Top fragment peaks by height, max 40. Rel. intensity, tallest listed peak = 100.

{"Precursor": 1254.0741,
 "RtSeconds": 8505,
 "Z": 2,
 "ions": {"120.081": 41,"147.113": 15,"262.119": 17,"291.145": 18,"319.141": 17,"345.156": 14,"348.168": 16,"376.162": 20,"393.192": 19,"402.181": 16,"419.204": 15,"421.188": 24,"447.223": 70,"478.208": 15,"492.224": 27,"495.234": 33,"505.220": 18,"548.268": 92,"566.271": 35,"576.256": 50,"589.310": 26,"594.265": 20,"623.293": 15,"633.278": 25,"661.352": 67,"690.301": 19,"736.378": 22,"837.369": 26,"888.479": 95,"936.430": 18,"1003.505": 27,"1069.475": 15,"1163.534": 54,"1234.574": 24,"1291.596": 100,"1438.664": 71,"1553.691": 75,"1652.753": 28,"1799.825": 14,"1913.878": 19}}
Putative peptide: GFGGGFAGGFVDFGAC[Carbamidomethyl]DGGLLTGNEK
Posterior probability: 0.99
Also possible: none close
Modified residues: carbamidomethylation on C16; Molecular formula: C111H159N29O36S; Bonds covered: 17 of 25; Source protein: Keratin, type I cytoskeletal 13 (KRT13, P13646); Position in protein: 80-105; Protein's organism: Homo sapiens; Measured neutral mass: 2506.134 Da; Order not fixed by the main ion series: G1-G3, F6-A7, G18-L20, G23-E25
Peaks accounted for: 120.081 is imm(F), 147.113 is y1, 262.119 is b3, 291.145 is a4, 319.141 is b4, 348.168 is a5, 376.162 is b5, 447.223 is y4, 505.220 is b6-H2O, 548.268 is y5, 566.271 is a7, 576.256 is b7-H2O, 594.265 is b7, 633.278 is b8-H2O, 661.352 is y6, 690.301 is b9-H2O, 837.369 is b10-H2O, 888.479 is y9, 936.430 is b11-H2O, 1003.505 is y10, 1069.475 is b12, 1163.534 is y11, 1234.574 is y12, 1291.596 is y13, 1438.664 is y14, 1553.691 is y15, 1652.753 is y16, 1799.825 is y17, 1913.878 is y19

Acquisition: The sample under study is from Homo sapiens. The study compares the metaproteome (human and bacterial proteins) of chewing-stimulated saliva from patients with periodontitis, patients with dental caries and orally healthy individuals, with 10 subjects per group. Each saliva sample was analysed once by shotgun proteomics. Experimental condition: material: stimulated saliva; extract: LysC and trypsin digest; method: nano-LC C18 reversed phase, Q Exactive HF, top12 DDA HCD. Fragmentation technique: HCD.